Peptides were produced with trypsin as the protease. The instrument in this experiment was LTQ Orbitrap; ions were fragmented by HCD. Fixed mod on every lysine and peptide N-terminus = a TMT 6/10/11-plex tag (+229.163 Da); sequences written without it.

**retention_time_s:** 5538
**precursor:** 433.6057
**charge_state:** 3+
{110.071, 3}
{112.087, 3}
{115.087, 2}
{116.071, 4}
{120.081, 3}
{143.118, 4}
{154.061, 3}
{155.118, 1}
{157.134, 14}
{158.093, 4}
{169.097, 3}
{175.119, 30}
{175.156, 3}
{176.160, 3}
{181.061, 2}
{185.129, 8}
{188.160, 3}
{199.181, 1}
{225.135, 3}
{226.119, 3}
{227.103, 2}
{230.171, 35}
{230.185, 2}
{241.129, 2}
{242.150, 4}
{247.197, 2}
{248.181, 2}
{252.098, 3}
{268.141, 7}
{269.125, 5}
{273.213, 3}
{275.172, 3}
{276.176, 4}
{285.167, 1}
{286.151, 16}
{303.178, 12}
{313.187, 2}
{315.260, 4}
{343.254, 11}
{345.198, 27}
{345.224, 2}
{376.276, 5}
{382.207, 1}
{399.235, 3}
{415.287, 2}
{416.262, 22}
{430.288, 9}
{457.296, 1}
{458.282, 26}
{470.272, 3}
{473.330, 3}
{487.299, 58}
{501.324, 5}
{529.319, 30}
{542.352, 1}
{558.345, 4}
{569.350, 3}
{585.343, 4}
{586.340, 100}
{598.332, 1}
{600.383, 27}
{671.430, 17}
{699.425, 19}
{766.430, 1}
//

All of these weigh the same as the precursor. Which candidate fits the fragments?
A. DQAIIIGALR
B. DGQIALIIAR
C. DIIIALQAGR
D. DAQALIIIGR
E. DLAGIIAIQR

Candidate E: DLAGIIAIQR. Tally of matched b and y ions: 3 for A, 2 for B, 4 for C, 3 for D and 10 for E.

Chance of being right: 99%
Annotation: y1 +R at 175.119 | y2 +Q at 303.178 | y3 +I at 416.262 | y4 +A at 487.299 | y5 +I at 600.383 | b1 +D at 345.198 | b2 +L at 458.282 | b3 +A at 529.319 | b4 +G at 586.340 | b5 +I at 699.425 | y1-NH3 at 158.093 | y2-H2O at 285.167 | y2-NH3 at 286.151 | y3-NH3 at 399.235 | y4-NH3 at 470.272 | a2 at 430.288 | a3 at 501.324 | a4 at 558.345 | a5 at 671.430 | int(LA-CO) at 157.134 | int(LA) at 185.129 | int(IQ) at 242.150 | int(AIQ) at 313.187 | imm. R-NH3 at 112.087 | intact tag at 230.171